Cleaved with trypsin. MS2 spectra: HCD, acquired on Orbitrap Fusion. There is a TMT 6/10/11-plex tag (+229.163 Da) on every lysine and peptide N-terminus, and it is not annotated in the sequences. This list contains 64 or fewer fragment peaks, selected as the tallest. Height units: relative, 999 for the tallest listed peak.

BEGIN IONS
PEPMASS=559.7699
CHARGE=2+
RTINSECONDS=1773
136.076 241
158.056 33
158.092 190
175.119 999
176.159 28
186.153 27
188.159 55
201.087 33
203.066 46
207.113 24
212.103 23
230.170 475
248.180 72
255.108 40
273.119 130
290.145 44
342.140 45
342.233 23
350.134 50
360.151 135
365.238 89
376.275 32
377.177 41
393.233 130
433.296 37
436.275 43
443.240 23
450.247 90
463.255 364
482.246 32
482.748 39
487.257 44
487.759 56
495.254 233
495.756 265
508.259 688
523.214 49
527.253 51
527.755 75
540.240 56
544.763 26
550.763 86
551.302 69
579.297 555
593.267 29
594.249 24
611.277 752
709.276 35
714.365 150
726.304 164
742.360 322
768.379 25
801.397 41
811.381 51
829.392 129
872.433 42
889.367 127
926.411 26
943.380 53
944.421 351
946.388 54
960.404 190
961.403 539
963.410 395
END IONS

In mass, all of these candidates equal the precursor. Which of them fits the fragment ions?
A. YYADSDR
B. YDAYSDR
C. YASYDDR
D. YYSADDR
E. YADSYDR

Candidate B.

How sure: 99%
Explained peaks:
ion	m/z
y1	175.119
y2	290.145
y3	377.177
y4	540.240
y5	611.277
y6	726.304
b1	393.233
b2	508.259
b3	579.297
b4	742.360
b5	829.392
b6	944.421
y1-17	158.092
y2-17	273.119
y3-17	360.151
y4-17	523.214
y5-18	593.267
y5-17	594.249
y6-17	709.276
b5-18	811.381
b6-18	926.411
a1	365.238
a3	551.302
a4	714.365
a5	801.397
precursor-18^2+	550.763
SD internal	203.066
DAY internal	350.134
imm. Y	136.076
intact tag	230.170